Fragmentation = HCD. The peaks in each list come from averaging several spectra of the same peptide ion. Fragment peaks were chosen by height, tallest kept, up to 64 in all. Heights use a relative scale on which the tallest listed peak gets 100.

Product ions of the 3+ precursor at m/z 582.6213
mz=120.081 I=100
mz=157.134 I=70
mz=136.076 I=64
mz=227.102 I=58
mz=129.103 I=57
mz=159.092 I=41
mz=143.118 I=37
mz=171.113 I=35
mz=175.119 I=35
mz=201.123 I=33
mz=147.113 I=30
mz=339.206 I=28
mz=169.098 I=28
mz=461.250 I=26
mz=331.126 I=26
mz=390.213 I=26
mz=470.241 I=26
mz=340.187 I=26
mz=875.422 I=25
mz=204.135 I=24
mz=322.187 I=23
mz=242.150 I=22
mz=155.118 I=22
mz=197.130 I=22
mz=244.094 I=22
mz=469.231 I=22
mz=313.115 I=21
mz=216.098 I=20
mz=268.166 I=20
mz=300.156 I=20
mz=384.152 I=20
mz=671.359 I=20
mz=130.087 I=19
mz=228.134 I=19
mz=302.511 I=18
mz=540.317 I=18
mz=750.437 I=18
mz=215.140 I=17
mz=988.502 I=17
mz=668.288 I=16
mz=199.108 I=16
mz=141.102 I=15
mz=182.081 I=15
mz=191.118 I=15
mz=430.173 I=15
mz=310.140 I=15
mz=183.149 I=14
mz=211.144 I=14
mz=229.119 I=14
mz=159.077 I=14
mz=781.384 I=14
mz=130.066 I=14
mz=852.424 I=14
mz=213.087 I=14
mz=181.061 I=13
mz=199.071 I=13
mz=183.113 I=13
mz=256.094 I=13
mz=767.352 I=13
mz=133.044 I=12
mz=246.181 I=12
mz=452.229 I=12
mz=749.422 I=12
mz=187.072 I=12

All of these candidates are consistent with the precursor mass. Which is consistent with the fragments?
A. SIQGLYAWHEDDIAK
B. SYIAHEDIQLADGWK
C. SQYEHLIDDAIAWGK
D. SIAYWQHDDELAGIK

C (SQYEHLIDDAIAWGK).

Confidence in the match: 99%
Assignments:
129.10  y1-H2O
130.09  y1-NH3
136.08  immonium Y
147.11  y1
159.09  immonium W
199.07  b2-NH3
204.14  y2
216.10  b2
300.16  internal-DAI
390.21  y3
430.17  internal-YEH
461.25  y4
875.42  y8
988.50  y9